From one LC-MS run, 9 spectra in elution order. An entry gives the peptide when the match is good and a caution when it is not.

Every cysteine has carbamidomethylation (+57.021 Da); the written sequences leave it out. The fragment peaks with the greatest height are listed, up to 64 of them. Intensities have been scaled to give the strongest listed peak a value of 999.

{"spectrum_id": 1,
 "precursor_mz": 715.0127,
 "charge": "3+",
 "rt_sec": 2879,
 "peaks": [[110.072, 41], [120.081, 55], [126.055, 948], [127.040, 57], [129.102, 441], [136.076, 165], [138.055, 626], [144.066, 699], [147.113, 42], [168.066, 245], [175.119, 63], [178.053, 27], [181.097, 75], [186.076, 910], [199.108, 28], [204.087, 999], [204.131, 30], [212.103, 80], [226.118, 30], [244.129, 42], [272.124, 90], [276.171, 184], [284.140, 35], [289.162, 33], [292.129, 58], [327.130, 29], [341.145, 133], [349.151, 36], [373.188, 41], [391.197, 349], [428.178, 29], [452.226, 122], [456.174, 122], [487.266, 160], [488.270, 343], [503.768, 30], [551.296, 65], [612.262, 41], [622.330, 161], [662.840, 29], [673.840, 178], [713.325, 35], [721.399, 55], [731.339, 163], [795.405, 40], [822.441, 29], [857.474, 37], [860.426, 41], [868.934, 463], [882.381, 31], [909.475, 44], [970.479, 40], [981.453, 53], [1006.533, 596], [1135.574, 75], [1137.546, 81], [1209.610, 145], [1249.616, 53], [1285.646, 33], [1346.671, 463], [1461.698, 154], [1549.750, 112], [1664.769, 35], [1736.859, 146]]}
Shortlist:
1. FKDPNEPSTVAVYNR with O-linked sugar of composition HexNAc2 (+406.159 Da); the site is not settled - 0.90
Neutral mass: 2142.016 Da
Matched peaks:
175.119: y1
289.162: y2
452.226: y3
551.296: y4
622.330: y5
721.399: y6
822.441: y7
909.475: y8
1006.533: y9
503.768: y9++
1135.574: y10
1249.616: y11
1346.671: y12
673.840: y12++
1461.698: y13
795.405: y14++
276.171: b2
391.197: b3
731.339: b6
1285.646: b12
373.188: b3-H2O
713.325: b6-H2O
138.055: HexNAc fragment oxonium
144.066: HexNAc fragment oxonium
168.066: HexNAc-2H2O oxonium
186.076: HexNAc-H2O oxonium
204.087: HexNAc oxonium
868.934: Y0++
970.479: Y1++
1736.859: Y0
212.103: internal PN
244.129: internal KD
327.130: internal DPN
341.145: internal PNE
428.178: internal NEPS
456.174: internal DPNE
120.081: immonium F
136.076: immonium Y

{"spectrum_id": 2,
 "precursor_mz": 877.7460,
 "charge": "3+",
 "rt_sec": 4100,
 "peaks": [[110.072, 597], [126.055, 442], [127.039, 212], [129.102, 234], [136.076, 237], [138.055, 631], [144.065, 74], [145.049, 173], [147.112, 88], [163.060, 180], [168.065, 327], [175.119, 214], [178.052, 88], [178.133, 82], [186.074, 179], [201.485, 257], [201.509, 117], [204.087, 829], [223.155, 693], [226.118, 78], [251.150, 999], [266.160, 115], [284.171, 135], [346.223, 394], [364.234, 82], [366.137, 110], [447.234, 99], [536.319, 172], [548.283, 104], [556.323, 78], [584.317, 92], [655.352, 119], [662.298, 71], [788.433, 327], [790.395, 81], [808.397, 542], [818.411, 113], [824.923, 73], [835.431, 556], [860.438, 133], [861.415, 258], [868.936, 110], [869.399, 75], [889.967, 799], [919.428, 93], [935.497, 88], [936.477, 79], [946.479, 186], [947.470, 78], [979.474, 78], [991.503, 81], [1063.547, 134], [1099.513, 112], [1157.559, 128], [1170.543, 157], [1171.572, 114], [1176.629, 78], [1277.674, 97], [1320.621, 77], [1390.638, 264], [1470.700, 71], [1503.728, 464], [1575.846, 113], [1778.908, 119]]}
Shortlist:
1. AN(HexNAc2Hex4)ITLQFDEQIKR selected as M+1 - 0.90
Theoretical neutral mass: 2629.2117 Da
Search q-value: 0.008
Neutral mass: 2630.216 Da (M+1 peak)
Order not shown by the fragments: A1-I3, D8-K12
Matched peaks:
175.119: y1
935.497: y7
1063.547: y8
1176.629: y9
1277.674: y10
788.433: b7
138.055: HexNAc fragment oxonium
144.065: HexNAc fragment oxonium
168.065: HexNAc-2H2O oxonium
186.074: HexNAc-H2O oxonium
204.087: HexNAc oxonium
366.137: HexHexNAc oxonium
889.967: Y1++
991.503: Y2++
1575.846: Y0
1778.908: Y1

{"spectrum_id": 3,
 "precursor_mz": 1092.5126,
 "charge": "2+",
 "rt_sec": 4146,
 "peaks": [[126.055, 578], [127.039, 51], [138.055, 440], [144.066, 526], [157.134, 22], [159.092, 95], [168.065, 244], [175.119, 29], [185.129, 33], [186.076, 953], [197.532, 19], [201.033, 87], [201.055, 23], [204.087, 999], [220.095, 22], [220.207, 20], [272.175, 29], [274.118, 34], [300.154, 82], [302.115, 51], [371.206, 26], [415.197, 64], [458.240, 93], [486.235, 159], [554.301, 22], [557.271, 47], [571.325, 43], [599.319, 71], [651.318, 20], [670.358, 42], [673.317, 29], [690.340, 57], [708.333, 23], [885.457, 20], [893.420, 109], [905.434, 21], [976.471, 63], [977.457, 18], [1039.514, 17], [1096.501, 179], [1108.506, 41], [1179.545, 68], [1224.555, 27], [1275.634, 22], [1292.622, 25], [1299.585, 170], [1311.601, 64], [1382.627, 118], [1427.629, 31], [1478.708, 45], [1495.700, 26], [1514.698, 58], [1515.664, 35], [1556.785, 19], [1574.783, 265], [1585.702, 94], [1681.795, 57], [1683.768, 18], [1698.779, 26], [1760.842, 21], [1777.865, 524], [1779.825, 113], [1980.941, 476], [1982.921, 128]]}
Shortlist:
1. ALDWIASQPSTTER, carrying O-linked sugar of composition HexNAc3 (+609.238 Da) at an undetermined site - 0.90
Neutral mass: 2183.011 Da
Matched peaks:
175.119: y1
690.340: y6
905.434: y8
976.471: y9
1275.634: y11
185.129: b2
300.154: b3
486.235: b4
599.319: b5
670.358: b6
673.317: y6-NH3
157.134: a2
458.240: a4
571.325: a5
138.055: HexNAc fragment oxonium
144.066: HexNAc fragment oxonium
168.065: HexNAc-2H2O oxonium
186.076: HexNAc-H2O oxonium
204.087: HexNAc oxonium
1574.783: Y0
1777.865: Y1
274.118: internal DW-CO
302.115: internal DW
371.206: internal WIA
415.197: internal LDW
159.092: immonium W

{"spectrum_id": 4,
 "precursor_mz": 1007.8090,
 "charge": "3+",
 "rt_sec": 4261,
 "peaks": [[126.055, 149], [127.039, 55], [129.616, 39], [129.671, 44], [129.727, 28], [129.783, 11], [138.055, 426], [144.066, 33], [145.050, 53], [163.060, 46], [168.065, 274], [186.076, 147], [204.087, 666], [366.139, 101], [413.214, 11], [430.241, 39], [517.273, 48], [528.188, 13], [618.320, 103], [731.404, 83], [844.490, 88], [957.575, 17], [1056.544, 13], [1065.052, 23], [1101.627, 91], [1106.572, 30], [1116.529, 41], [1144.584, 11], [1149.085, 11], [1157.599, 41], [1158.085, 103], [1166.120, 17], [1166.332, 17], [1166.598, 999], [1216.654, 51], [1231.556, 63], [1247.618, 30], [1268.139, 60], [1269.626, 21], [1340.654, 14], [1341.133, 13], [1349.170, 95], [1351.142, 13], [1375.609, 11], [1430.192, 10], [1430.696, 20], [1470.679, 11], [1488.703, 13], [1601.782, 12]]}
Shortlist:
1. NRN(HexNAc2Hex3)ISVNDDGSILITSPTGR - 0.90
Theoretical neutral mass: 3020.4045 Da
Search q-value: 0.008
Neutral mass: 3020.405 Da
Order not shown by the fragments: N1-D8, G10-S11, P17-R20
Matched peaks:
430.241: y4
517.273: y5
618.320: y6
731.404: y7
844.490: y8
957.575: y9
1101.627: y11
1216.654: y12
413.214: y4-NH3
138.055: HexNAc fragment oxonium
144.066: HexNAc fragment oxonium
168.065: HexNAc-2H2O oxonium
186.076: HexNAc-H2O oxonium
204.087: HexNAc oxonium
366.139: HexHexNAc oxonium
528.188: Hex2HexNAc oxonium
1065.052: Y0++
1166.598: Y1++
1268.139: Y2++
1430.192: Y4++
1430.696: Y4++ 13C

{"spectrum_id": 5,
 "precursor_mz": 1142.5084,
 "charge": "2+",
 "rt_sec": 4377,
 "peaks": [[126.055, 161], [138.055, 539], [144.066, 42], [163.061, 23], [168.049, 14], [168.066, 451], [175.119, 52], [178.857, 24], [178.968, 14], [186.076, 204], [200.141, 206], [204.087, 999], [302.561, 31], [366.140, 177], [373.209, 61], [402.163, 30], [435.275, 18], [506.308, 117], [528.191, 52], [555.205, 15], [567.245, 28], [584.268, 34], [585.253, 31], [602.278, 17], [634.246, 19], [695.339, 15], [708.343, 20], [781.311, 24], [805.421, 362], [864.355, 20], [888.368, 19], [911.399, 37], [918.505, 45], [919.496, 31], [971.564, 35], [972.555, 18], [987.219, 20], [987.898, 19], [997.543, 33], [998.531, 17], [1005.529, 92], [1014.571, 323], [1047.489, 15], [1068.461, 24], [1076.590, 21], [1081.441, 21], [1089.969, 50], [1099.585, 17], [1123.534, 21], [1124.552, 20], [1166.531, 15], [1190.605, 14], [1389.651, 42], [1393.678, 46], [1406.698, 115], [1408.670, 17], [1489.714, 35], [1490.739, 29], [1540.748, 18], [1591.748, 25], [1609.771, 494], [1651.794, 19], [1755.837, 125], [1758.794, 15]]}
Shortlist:
1. TDN(HexNAc2Hex2Fuc1)ASLPSDAFIR selected as M+1 - 0.90
Theoretical neutral mass: 2282.0061 Da
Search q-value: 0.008
Neutral mass: 2283.002 Da (M+1 peak)
Order not shown by the fragments: T1-D2, N3-A4, P7-D9, F11-I12
Matched peaks:
175.119: y1
435.275: y3
506.308: y4
805.421: y7
918.505: y8
1005.529: y9
1190.605: y11
402.163: b4
602.278: b6
584.268: b6-H2O
585.253: b6-NH3
138.055: HexNAc fragment oxonium
144.066: HexNAc fragment oxonium
168.066: HexNAc-2H2O oxonium
186.076: HexNAc-H2O oxonium
204.087: HexNAc oxonium
366.140: HexHexNAc oxonium
528.191: Hex2HexNAc oxonium
1406.698: Y0
1609.771: Y1
1755.837: Y1+Fuc

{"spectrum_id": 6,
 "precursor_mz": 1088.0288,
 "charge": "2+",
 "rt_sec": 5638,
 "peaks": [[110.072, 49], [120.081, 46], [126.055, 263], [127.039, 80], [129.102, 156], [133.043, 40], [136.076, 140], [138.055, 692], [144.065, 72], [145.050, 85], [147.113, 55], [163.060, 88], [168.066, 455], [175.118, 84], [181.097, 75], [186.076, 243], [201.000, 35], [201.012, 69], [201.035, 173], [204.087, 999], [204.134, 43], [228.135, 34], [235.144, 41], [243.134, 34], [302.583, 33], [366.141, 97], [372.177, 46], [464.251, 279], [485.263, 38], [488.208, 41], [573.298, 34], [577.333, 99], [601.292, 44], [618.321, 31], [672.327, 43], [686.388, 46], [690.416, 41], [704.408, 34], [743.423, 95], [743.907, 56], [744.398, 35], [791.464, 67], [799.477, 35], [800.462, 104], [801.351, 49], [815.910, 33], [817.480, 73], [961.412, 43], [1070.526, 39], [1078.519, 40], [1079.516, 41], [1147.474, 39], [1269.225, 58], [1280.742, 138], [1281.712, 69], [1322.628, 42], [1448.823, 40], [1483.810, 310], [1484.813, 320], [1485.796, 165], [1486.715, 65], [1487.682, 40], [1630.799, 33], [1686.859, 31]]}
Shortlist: no peptide assigned
Neutral mass: 2174.043 Da

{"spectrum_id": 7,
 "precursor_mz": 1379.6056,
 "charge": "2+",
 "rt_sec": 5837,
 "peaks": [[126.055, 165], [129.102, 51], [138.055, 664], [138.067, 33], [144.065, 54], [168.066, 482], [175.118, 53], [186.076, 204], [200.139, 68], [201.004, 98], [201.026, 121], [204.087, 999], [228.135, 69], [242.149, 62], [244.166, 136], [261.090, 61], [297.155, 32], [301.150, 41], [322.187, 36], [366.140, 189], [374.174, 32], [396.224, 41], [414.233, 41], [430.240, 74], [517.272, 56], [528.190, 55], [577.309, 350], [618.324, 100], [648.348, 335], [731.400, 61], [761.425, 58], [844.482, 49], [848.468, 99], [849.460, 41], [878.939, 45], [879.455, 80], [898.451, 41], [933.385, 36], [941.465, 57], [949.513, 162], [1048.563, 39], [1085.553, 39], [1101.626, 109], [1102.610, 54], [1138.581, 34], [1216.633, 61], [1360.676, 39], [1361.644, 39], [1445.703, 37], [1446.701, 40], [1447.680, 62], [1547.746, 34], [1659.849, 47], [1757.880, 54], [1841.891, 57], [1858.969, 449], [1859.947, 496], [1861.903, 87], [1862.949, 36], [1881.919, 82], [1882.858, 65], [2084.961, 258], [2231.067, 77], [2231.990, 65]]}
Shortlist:
1. MEIEGCNVTSIAPSAFR plus an N-glycan near 876 Da; its composition is open - 0.90
Neutral mass: 2757.197 Da
Matched peaks:
175.118: y1
322.187: y2
577.309: y5
648.348: y6
761.425: y7
848.468: y8
949.513: y9
1048.563: y10
261.090: b2
374.174: b3
933.385: b8
1361.644: y13-H2O
138.055: HexNAc fragment oxonium
144.065: HexNAc fragment oxonium
168.066: HexNAc-2H2O oxonium
186.076: HexNAc-H2O oxonium
204.087: HexNAc oxonium
366.140: HexHexNAc oxonium
528.190: Hex2HexNAc oxonium
1881.919: Y0
2084.961: Y1

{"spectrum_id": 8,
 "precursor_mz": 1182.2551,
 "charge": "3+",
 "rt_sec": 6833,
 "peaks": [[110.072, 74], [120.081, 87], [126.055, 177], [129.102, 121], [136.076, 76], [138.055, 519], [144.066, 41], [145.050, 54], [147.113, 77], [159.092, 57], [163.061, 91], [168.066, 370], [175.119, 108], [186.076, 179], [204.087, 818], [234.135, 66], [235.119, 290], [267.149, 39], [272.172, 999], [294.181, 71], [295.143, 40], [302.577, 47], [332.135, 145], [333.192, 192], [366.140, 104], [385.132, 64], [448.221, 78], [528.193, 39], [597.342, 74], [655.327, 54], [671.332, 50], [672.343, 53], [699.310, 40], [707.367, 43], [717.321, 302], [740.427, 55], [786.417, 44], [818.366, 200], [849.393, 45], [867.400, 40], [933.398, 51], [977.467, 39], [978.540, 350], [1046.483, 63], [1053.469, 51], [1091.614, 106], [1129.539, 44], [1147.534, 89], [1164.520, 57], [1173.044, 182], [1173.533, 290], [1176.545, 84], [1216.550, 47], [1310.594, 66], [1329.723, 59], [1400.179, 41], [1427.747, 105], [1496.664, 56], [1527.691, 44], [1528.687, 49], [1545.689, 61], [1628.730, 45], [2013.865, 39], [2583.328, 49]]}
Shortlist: unidentified
Neutral mass: 3543.743 Da

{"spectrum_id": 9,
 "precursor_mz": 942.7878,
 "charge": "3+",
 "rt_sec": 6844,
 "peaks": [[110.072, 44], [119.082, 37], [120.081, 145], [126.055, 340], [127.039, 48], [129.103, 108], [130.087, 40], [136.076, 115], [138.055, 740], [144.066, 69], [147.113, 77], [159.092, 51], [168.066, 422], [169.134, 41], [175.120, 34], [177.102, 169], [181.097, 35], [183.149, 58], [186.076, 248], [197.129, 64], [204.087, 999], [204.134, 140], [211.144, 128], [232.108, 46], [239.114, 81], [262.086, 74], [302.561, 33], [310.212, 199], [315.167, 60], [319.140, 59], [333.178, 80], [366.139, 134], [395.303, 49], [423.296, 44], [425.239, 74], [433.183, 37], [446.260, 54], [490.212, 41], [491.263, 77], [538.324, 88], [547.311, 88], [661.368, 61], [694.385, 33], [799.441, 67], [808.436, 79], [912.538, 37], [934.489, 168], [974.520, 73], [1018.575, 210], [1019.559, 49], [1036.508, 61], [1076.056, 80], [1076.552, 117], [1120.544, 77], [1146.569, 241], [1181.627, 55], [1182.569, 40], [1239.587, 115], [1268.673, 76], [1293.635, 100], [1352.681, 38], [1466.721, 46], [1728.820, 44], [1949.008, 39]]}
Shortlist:
1. LPVIDFNLGGNNFTLEGK, glycosylated (about 876 Da of glycan, composition uncertain), taking the precursor as the M+2 isotope peak - 0.90
Neutral mass: 2825.342 Da
Matched peaks:
147.113: y1
204.134: y2
333.178: y3
446.260: y4
547.311: y5
694.385: y6
1036.508: y10
211.144: b2
310.212: b3
423.296: b4
538.324: b5
799.441: b7
129.103: y1-H2O
130.087: y1-NH3
315.167: y3-H2O
183.149: a2
395.303: a4
138.055: HexNAc fragment oxonium
144.066: HexNAc fragment oxonium
168.066: HexNAc-2H2O oxonium
186.076: HexNAc-H2O oxonium
204.087: HexNAc oxonium
366.139: HexHexNAc oxonium
974.520: Y0++
1076.056: Y1++
169.134: internal PV-CO
197.129: internal PV
425.239: internal PVID
433.183: internal GNNF
120.081: immonium F
1076.552: Y1++ 13C

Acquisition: The sample originates from Tenebrio molitor. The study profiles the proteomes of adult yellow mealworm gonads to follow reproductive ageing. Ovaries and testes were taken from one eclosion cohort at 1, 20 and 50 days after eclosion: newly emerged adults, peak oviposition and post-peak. Sample details: material: ovary; time: 1 days post-eclosion. Proteolytic enzyme: trypsin. Instrument: Q Exactive HF (fragmentation by HCD).